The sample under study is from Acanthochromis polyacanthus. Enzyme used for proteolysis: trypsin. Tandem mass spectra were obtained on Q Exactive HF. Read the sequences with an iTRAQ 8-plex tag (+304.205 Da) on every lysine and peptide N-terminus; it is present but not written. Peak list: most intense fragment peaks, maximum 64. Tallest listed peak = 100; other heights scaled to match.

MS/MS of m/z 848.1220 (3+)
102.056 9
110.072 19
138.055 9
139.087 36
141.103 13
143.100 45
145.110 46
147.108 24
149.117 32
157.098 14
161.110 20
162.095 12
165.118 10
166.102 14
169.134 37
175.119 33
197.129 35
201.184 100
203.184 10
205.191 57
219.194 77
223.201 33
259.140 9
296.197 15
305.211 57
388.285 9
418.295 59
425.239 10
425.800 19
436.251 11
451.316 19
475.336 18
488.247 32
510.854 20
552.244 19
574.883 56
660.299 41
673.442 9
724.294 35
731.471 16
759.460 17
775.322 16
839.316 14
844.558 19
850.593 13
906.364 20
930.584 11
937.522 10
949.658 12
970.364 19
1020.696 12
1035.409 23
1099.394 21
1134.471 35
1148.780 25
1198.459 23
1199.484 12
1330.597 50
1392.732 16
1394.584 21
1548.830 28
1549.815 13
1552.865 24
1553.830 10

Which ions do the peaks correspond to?
175.119: y1+ +R
552.244: y4+ +EM[+15.9949]T
724.294: y6+ +GD
839.316: y7+ +D
970.364: y8+ +M
1099.394: y9+ +E
1198.459: y10+ +V
1394.584: y12+ +PV
418.295: b1+ +I
850.593: b2+ +K
425.800: b2++
949.658: b3+ +V
475.336: b3++
1020.696: b4+ +A
510.854: b4++
574.883: b5++ +Q
259.140: y2-NH3+
488.247: y4-CH4SO+
775.322: y7-CH4SO+
906.364: y8-CH4SO+
1134.471: y10-CH4SO+
1330.597: y12-CH4SO+
296.197: PVV internal
425.239: PVVE internal
731.471: KVAQ internal
102.056: imm. E
305.211: whole tag

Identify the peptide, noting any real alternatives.
IKVAQPVVEMDGDEM[+15.9949]TR
Estimated probability: 99%
Close rivals: none close

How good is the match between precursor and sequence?
The calculated m/z comes out at 848.1203, for an error of +1.9 ppm.